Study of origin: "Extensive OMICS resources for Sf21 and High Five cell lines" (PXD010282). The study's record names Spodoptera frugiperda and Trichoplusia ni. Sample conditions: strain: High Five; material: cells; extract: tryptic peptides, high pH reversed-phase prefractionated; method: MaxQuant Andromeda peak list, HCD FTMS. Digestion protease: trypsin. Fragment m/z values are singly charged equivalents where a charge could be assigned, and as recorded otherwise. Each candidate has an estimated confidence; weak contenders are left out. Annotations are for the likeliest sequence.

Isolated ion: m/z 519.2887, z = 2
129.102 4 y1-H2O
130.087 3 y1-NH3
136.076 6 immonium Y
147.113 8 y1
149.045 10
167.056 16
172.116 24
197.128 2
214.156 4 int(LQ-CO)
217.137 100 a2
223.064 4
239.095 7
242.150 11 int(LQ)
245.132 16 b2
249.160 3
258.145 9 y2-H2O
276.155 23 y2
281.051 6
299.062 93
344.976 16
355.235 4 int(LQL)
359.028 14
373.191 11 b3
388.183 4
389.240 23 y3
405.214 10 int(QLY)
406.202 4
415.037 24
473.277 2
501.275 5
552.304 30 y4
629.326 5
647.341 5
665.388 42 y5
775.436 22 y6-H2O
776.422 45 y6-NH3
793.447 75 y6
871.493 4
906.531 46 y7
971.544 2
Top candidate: MLQLYLEK
Assignment confidence: 0.99
Molecular formula: C48H80N10O13S | Theoretical neutral mass: 1036.5627 Da | Error: +0.1 ppm | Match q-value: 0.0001 | Source protein: Gem-associated protein 5-like (LOC113507272, A0A7E5WYK4) | Position in protein: 929-936 | Order not shown by the fragments: none